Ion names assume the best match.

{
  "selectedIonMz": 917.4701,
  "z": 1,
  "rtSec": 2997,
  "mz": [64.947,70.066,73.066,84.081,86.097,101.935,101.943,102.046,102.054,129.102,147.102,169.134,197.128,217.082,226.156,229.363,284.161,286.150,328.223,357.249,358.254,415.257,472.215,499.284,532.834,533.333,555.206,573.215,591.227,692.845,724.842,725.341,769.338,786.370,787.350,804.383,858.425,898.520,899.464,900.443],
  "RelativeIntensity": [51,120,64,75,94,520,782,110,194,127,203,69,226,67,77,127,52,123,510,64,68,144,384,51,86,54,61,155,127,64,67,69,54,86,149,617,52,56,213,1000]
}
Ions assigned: b2 +RE 286.150, b4 +GE 472.215, b8 786.370, b8-NH3 769.338, prec-H2O 899.464, prec-NH3 900.443, imm(L/I) 86.097, imm(E) 102.054
Ranked matches:
1. REGEGGLSL (fairly high, 90%)
Protein's organism: Homo sapiens
Order not fixed by the main ion series: R1-E2, G3-E4, G5-S8
Probable second peptide in the scan: AESDTSPVL/1 at m/z 918.44, with y3 328.223, y4 415.257, b6 591.227, b8 787.350

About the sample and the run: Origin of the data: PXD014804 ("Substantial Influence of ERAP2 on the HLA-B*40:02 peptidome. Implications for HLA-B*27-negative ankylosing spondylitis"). Sampled organism(s): Homo sapiens. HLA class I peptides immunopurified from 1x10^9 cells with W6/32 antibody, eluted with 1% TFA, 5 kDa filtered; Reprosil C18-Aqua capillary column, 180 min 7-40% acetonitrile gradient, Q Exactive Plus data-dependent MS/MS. Sample details: strain: HMy2.C1R transfected with HLA-B*40:02; material: B lymphoblastoid cells; extract: HLA class I-bound peptides (W6/32 immunoaffinity, acid elution). Enzyme field: none; sample not digested. Which fragmentation method? HCD.